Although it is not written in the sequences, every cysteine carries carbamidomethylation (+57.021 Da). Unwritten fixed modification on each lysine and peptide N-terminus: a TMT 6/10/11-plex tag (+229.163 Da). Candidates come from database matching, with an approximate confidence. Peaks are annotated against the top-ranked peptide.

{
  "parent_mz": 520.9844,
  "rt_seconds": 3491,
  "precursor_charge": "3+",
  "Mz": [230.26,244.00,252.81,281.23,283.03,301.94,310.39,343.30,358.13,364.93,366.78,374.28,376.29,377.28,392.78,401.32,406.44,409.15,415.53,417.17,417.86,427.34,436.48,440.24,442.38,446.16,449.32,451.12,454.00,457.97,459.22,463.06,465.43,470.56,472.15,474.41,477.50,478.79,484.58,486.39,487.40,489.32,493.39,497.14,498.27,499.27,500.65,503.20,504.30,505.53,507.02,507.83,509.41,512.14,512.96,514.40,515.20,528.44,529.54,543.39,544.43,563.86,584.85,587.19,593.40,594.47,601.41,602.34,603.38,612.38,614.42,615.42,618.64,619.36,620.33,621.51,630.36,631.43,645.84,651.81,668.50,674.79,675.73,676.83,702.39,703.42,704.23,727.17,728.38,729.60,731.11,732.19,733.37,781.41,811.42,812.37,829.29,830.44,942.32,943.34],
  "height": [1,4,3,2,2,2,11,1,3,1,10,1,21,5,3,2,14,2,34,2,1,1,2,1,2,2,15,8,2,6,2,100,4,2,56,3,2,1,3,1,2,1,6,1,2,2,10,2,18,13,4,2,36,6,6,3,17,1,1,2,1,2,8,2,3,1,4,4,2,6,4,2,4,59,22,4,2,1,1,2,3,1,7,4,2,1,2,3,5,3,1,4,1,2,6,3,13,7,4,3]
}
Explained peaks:
ion	m/z
y1 +K	376.29
y2 +Q	504.30
y3 +D	619.36
y3++	310.39
y4++ +I	366.78
y6++ +NT	474.41
y7++ +A	509.41
b2 +LV	442.38
b3 +T	543.39
b4 +A	614.42
b5 +N	728.38
b6 +T	829.29
b6++	415.53
b7++ +I	472.15
y3-NH3	602.34
b6-H2O++	406.44
b7-H2O++	463.06
prec-H2O+++	515.20
y1 M+1	377.28
b4 M+1	615.42
y3 M+1	620.33
b6 M+1	830.44
Shortlist:
1. LVTANTIDQK: 99%
Modified residues: only the fixed ones; Molecular formula: C63[13C]8H123N15[15N]2O21; Calculated monoisotopic mass: 1559.9289 Da; Explained intensity: 65%; Protein: Lymphoid-specific helicase (HELLS, Q9NRZ9); Organism: Homo sapiens; Neutral mass: 1559.931 Da; Order not shown by the fragments: L1-V2

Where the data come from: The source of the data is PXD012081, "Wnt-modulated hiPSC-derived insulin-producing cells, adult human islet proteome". Organism(s): Homo sapiens. Sample details: run type: fraction series; material: hiPSC-derived pancreatic endocrine cells and adult pancreatic islets (mixed in TMT pool); extract: basic pH reversed-phase peptide fraction. Protease for the digest: trypsin. The fragmentation method was CID, and the measurements were made on Orbitrap Fusion. The fragment scans are low resolution (about ±0.5 m/z).